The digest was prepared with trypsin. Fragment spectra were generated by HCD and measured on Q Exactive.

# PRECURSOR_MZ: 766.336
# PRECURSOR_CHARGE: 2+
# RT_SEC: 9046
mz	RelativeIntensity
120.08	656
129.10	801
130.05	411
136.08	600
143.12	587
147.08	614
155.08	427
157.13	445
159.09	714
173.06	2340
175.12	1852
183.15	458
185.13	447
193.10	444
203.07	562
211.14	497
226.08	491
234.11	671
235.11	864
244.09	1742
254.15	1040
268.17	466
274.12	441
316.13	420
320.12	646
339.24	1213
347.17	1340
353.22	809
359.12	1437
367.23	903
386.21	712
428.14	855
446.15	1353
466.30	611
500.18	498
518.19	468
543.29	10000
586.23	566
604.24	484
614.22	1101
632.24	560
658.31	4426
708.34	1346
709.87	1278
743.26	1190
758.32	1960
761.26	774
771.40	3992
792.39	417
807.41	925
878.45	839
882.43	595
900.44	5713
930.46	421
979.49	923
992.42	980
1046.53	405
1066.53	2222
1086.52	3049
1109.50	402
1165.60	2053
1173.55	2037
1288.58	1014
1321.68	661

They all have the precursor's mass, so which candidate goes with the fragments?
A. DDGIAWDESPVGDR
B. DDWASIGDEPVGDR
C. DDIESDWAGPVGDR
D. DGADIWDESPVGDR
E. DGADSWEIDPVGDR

Chosen: E (DGADSWEIDPVGDR).

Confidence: confident
Assignments:
159.09  imm. W
173.06  b2
175.12  y1
203.07  DS internal
226.08  b3-H2O
244.09  b3
254.15  PVG internal
274.12  SW internal
316.13  WE internal
347.17  y3
359.12  b4
428.14  b5-H2O
446.15  b5
518.19  DSWE internal
543.29  y5
604.24  a6
614.22  b6-H2O
632.24  b6
658.31  y6
743.26  b7-H2O
771.40  y7
882.43  y8-H2O
900.44  y8
1086.52  y9
1173.55  y10
1288.58  y11